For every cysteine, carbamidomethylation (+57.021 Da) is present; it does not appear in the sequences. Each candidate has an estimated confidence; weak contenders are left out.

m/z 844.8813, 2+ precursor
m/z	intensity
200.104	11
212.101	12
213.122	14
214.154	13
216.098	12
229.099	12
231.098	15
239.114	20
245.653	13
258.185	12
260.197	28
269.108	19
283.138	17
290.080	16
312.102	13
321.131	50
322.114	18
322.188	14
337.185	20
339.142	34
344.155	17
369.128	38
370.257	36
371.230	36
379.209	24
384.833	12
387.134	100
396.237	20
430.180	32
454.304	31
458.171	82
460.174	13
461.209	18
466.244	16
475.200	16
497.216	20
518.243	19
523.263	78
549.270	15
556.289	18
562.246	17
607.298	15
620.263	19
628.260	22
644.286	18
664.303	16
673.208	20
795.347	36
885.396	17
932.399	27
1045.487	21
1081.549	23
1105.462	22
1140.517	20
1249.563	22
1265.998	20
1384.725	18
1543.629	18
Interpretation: SNHTGFLHMDCEIK
Certainty: very strong
Alternatives: -
PTMs: only the fixed ones
Chemical formula: C71H109N21O23S2
Error: +2.0 ppm
Backbone bonds with an ion: 9 of 13
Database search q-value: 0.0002
Source protein: Inactive rhomboid protein 2 (RHBDF2, Q6PJF5)
Protein positions: 583-596
Species: Homo sapiens
Precursor neutral mass: 1687.748 Da
Annotation: y2 (260.197), y4 (549.270), y5 (664.303), y6 (795.347), y7 (932.399), y8 (1045.487), y10 (1249.563), b3 (339.142), b5 (497.216), b6 (644.286), y3-H2O (371.230), b3-H2O (321.131), b3-NH3 (322.114), b10-NH3^2 (562.246)

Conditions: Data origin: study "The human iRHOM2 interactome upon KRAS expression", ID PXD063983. Sample origin: Homo sapiens. Sample conditions: material: cells (anti-HA immunoprecipitate); genotype: HA-iRhom2 wild type; treatment: GFP control; medium: DMEM high glucose with 10% FBS; extract: anti-HA pull-down, on-bead tryptic digest. Protease for the digest: trypsin. Instrument: Q Exactive (fragmentation by HCD).